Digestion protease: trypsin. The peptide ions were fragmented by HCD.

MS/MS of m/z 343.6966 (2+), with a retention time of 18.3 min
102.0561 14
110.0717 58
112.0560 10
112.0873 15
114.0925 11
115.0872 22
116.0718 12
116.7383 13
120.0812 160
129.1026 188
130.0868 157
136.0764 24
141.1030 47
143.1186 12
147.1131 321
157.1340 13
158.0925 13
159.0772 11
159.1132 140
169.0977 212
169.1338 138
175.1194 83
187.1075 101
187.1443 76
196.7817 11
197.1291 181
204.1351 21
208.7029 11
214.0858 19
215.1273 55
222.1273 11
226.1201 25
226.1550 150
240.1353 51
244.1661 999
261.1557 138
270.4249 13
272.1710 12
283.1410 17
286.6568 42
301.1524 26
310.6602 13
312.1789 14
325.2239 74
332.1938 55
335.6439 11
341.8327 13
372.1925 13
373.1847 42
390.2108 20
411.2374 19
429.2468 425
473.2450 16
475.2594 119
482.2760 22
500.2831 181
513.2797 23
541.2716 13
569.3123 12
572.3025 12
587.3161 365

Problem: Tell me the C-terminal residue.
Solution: Lysine [K].

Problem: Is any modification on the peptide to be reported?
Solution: Negative.

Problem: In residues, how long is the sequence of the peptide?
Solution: 8 residues.

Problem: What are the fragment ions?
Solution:
y1 147.1131
y2 204.1351
y3 261.1557
y4 332.1938
y5 429.2468
y5 2+ 215.1273
y6 500.2831
y7 587.3161
b2 187.1075
y1-H2O 129.1026
y1-NH3 130.0868
b2-H2O 169.0977
b3-H2O 240.1353
a2 159.1132
internal SA 159.0772
internal PAG 226.1201
internal PAGG 283.1410

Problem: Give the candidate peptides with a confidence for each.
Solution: VSAPAGGK [very strong, 99%]